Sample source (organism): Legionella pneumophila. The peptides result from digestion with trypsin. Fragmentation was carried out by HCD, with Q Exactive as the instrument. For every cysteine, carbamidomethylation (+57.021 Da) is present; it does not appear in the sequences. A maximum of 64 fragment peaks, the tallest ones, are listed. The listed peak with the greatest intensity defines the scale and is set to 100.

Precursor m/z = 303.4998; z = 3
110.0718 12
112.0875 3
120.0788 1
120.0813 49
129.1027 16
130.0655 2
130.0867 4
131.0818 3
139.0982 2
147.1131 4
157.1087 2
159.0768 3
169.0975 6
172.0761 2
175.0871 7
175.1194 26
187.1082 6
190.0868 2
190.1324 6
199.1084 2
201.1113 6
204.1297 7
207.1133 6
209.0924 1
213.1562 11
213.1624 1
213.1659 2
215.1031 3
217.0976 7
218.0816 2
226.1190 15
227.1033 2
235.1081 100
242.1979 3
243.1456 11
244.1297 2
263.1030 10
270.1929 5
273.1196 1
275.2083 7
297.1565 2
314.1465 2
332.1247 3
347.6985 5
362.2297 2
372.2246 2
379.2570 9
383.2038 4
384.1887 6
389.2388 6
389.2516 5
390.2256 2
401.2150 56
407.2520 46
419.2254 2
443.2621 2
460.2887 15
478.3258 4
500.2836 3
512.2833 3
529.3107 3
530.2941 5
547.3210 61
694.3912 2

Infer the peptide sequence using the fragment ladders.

The 3+ precursor ion, m/z 303.4998, has neutral mass 907.478 Da.

With water plus a proton (19.018) as the starting point, the y ladder from the C-terminus reads:
y1 147.1131: +128.0953 = K
y2 275.2083: +128.0952 = K
y3 389.2516: +114.0433 = N
y4 460.2887: +71.0371 = A
y5 547.3210: +87.0323 = S
y6 694.3912: +147.0702 = F
From: last y ion; to: whole peptide (MH+); difference: 214.09 = a gap, perhaps D + V

These singly charged ions give only part of the sequence: [214.09 Da]FSANKK.

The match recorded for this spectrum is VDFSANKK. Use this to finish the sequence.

214.09 = VD (calculated 214.095)
Peptide mass: 907.476 Da (calculated).

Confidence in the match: near certain, 99%
Peak labels: 120.0813 = immonium F; 129.1027 = y1-H2O; 130.0867 = y1-NH3; 147.1131 = y1; 187.1082 = a2; 215.1031 = b2; 273.1196 = internal-SAN; 275.2083 = y2; 347.6985 = y6(2+); 372.2246 = y3-NH3; 389.2516 = y3; 401.2150 = internal-SANK; 443.2621 = y4-NH3; 460.2887 = y4; 529.3107 = y5-H2O; 530.2941 = y5-NH3; 547.3210 = y5; 694.3912 = y6